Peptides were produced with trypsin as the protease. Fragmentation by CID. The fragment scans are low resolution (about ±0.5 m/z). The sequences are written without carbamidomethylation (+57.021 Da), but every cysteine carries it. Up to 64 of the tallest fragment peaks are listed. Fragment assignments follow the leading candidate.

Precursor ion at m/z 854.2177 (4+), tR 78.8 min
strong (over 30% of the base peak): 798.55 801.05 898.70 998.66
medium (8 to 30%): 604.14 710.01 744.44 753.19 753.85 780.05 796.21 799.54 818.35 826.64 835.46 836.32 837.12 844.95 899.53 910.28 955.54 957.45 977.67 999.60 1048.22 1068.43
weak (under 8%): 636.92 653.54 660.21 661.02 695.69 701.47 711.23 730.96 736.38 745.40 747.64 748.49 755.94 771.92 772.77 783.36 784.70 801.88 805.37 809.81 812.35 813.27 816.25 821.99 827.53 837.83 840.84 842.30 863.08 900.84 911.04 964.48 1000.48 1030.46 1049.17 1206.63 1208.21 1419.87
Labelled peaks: y10 = 957.45, y17++ = 863.08, y18++ = 898.70, y20++ = 998.66, y21++ = 1048.22, y23+++ = 780.05, b9 = 826.64, b12 = 1206.63, b12++ = 604.14, b14++ = 710.01, b15++ = 753.85, b18++ = 910.28, b16-H2O++ = 801.05, y16++ or a9 = 798.55
Sequences that fit: {"IVLAASGVDHNELVSIAEPLLSDIPTATGTGKPK": "90%"}
Modified residues: none
Molecular formula: C151H253N39O50
Monoisotopic mass: 3412.8454 Da
Mass error: -1.1 ppm
Matched intensity: 44%
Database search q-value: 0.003
Neutral mass: 3412.842 Da
Order not fixed by the main ion series: I1-D9, H10-N11, P19-I24, P25-K34